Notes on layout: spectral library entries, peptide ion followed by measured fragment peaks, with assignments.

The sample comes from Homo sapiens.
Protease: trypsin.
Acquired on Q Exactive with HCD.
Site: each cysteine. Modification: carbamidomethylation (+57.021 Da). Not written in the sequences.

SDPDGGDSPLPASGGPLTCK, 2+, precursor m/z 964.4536
- 136.077|0.04
- 138.056|0.04
- 147.114|0.04 = y(1)
- 175.121|0.04
- 204.090|0.04
- 213.090|0.14 = int. DP
- 270.112|0.05 = int. PDG
- 300.965|0.05
- 307.147|0.12 = y(2)
- 327.135|0.05 = int. PDGG
- 408.196|0.10 = y(3)
- 442.162|0.28 = int. PDGGD
- 458.304|0.06
- 511.186|0.07 = b(6)-18
- 529.195|0.16 = b(6)
- 530.192|0.04
- 618.330|0.09 = y(5)
- 626.224|0.09 = b(7)-18
- 644.231|0.07 = b(7)
- 675.349|0.07 = y(6)
- 681.351|0.04
- 713.254|0.09 = b(8)-18
- 721.330|0.06
- 731.256|0.14 = b(8)
- 732.386|0.14 = y(7)
- 739.336|0.12
- 740.324|0.04
- 819.418|0.20 = y(8)
- 820.392|0.08
- 850.430|0.07
- 854.404|0.08 = y(18)-18^2+
- 863.424|0.29 = y(18)^2+
- 864.396|0.15
- 890.451|0.07 = y(9)
- 905.392|0.06
- 921.487|0.06
- 923.377|0.09 = b(10)-18
- 936.615|0.37
- 937.596|0.12
- 941.399|0.15 = b(10)
- 942.348|0.05
- 943.427|0.04
- 946.457|0.05
- 947.483|0.13
- 948.447|0.06
- 955.938|0.04 = precursor-17^2+
- 956.453|0.04
- 969.493|0.06 = y(10)-18
- 987.507|1.00 = y(10)
- 989.491|0.13
- 1100.572|0.07 = y(11)
- 1109.471|0.04 = b(12)
- 1179.645|0.04 = y(12)-18
- 1197.648|0.57 = y(12)
- 1199.627|0.09
- 1284.669|0.22 = y(13)
- 1285.655|0.13
- 1399.671|0.06 = y(14)
- 1456.695|0.06 = y(15)
- 1457.676|0.05
- 1513.720|0.07 = y(16)
- 1514.673|0.05
- 1628.779|0.04 = y(17)
- 1629.728|0.04
Confidence: 99%